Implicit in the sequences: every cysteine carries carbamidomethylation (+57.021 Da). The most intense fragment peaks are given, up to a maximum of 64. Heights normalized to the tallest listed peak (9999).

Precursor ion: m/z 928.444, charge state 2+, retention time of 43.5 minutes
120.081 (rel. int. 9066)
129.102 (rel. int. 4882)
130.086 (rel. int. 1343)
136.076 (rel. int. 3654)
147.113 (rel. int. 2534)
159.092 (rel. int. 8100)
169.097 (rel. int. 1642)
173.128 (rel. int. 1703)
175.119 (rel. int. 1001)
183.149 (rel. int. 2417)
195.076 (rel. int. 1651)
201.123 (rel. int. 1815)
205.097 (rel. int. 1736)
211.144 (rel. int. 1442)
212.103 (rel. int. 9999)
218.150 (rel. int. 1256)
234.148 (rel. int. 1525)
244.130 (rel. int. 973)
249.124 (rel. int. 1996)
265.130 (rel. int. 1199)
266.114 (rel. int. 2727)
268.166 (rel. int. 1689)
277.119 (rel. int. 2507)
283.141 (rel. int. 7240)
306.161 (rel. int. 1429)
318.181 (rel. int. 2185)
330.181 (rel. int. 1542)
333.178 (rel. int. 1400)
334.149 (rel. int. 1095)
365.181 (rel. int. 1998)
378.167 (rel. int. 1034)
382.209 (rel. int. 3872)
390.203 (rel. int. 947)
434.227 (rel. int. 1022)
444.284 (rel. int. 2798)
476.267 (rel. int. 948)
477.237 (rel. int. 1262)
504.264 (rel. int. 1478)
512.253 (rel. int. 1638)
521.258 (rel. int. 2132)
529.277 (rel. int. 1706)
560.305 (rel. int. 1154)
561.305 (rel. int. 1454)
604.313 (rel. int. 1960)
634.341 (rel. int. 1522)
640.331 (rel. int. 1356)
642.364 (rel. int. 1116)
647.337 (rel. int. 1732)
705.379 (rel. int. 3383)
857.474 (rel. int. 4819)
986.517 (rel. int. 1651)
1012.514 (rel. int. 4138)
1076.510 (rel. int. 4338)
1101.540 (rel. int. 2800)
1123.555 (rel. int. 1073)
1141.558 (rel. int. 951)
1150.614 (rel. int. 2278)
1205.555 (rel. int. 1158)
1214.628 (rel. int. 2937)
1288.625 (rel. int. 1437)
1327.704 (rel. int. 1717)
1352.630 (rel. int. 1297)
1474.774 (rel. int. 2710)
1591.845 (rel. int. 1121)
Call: FGLWFEPEM(ox)VCPISK (confidence 0.99)
Modified residues: oxidation on M9 | Formula: C87H126N18O23S2 | Intensity explained: 34% | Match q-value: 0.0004
Explained peaks:
120.08 F immonium
129.10 y1-H2O+
130.09 y1-NH3+
147.11 y1+
159.09 W immonium
205.10 b2+
234.15 y2+
318.18 b3+
444.28 y4+
476.27 a4+
504.26 b4+
604.31 y5+
1012.51 y9-CH4SO+
1076.51 y9+
1141.56 y10-CH4SO+
1205.56 y10+
1288.63 y11-CH4SO+
1352.63 y11+

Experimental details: The peptides come from proteins digested with trypsin. The spectra come from Q Exactive HF, and fragmentation was by HCD.